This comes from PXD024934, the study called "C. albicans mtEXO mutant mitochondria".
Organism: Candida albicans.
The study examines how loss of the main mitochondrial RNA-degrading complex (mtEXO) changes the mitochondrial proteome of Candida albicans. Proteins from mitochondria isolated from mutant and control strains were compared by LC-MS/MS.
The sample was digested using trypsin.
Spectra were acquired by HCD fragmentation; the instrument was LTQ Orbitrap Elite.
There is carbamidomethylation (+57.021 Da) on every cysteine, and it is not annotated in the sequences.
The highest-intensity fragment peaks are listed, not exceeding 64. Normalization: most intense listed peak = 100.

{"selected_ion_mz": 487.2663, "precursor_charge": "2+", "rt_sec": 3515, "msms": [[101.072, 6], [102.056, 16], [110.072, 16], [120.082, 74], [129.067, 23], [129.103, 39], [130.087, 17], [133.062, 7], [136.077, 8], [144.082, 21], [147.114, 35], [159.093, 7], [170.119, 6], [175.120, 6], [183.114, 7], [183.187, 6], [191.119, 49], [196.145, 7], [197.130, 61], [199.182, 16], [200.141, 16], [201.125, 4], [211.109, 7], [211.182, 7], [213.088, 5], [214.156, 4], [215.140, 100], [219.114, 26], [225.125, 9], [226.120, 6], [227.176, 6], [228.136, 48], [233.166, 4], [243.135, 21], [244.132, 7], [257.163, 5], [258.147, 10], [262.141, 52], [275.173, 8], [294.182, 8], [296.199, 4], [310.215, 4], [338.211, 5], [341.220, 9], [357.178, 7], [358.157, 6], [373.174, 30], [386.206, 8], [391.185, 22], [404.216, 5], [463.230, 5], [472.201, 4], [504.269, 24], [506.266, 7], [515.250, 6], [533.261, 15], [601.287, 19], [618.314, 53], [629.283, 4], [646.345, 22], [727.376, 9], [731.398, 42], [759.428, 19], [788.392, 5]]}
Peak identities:
ion	m/z
a2	215.140
y5	618.314
y2	262.141
int IN	228.136
y6	731.398
y1-18	129.103
y1	147.114
y3-18	373.174
y4	504.269
y3	391.185
b2	243.135
y5-17	601.287
y1-17	130.087
int IN-28	200.141
int II-28	199.182
a1	102.056
b2-18	225.125
int IIN	341.220
y2-18	244.132
int NLE	357.178
int II	227.176
b3-18	338.211
Ranked matches:
#1 EIINLEDK 99%
Modified residues: none
Precursor error: +5.4 ppm
Share of listed intensity explained: 53%
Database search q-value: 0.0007
Protein match: Acyl-coenzyme A oxidase (POX1-3, Q5AJD9)
Protein positions: 473-480
Protein's organism: Candida albicans
Measured neutral mass: 972.518 Da
Order not shown by the fragments: E1-I2